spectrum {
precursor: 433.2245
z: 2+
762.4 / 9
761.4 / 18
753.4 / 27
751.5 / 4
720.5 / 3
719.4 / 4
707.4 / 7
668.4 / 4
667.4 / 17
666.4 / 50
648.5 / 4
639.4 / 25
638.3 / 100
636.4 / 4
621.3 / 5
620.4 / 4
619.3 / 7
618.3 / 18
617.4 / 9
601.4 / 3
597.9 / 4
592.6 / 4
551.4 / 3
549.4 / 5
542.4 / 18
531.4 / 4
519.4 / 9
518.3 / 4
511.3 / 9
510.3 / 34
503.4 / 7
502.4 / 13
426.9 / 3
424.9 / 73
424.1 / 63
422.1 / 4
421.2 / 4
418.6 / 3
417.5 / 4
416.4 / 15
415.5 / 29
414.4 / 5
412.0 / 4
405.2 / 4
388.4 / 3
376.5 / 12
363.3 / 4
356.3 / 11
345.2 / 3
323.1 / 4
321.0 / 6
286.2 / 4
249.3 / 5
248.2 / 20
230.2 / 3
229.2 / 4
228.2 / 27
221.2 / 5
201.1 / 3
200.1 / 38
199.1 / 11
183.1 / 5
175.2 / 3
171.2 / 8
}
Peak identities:
a2+: 200.1
b2+: 228.2
y2+: 248.2
y3-H2O+: 345.2
b3+: 356.3
y3+: 363.3
y6++: 376.5
prec-H2O++: 424.1
y4+: 510.3
y4+ isotope: 511.3
b5+: 618.3
b5+ isotope: 619.3
y5-NH3+: 621.3
y5+: 638.3
y5+ isotope: 639.4
b6+: 719.4
Peptide matches: {"NLQFDTK": "firm"}
Modified residues: none; Monoisotopic mass: 864.4341 Da; Bonds covered: 6 of 6; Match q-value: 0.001; Order not fixed by the main ion series: none

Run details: Organisms in this study: Bathymodiolus thermophilus and Bathymodiolus azoricus. Recorded for this sample: material: gill tissue. The digest was prepared with trypsin. Fragment m/z values are accurate only to about 0.5.